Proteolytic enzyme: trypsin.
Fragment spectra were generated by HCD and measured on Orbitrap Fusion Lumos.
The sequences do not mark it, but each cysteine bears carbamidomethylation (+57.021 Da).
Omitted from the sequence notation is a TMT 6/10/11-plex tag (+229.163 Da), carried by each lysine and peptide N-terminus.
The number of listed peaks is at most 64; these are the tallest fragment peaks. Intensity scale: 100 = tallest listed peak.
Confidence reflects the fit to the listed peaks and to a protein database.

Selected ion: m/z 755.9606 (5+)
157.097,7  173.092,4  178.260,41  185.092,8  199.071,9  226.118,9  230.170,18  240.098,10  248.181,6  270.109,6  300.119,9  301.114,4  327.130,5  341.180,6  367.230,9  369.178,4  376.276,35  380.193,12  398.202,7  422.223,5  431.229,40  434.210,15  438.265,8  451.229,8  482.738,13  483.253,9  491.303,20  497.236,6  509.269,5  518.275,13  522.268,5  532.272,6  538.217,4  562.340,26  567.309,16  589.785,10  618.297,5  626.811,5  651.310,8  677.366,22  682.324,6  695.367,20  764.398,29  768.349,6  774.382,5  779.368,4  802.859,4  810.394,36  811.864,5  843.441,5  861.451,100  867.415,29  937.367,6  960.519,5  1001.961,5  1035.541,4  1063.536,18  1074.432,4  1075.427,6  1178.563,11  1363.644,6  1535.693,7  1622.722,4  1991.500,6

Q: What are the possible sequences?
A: {"HAEQN(deam)GPVDGQGDSPGPQAAEQGADTAVPSDADK": "99%"}

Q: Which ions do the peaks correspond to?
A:
mz,ion
157.10,internal SP-CO
173.09,internal TA
185.09,internal SP
226.12,internal PQ
230.17,whole tag
270.11,internal N(deam)GP
300.12,internal DSP
301.11,internal QN(deam)G
367.23,b1
369.18,internal N(deam)GPV
376.28,y1
380.19,internal PGPQ
422.22,y6-H2O^2+
431.23,y6^2+
434.21,b6^2+
438.27,b2
451.23,internal PGPQA
482.74,b7^2+
491.30,y2
497.24,internal PVDGQ
522.27,internal PGPQAA
532.27,b8^2+
562.34,y3
567.31,b3
589.79,b9^2+
618.30,b10^2+
677.37,y4
682.32,b11^2+
695.37,b4
764.40,y5
768.35,b13^2+
802.86,b14-H2O^2+
810.39,b5
811.86,b14^2+
843.44,y6-H2O
861.45,y6
867.42,b6
960.52,y7
1035.54,a8
1063.54,b8
1178.56,b9
1363.64,b11
1535.69,b13
1622.72,b14

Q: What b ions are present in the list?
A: b1, b2, b3, b4, b5, b6, b7, b8, b9, b10, b11, b13 and b14.

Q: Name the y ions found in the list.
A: y1, y2, y3, y4, y5, y6 and y7.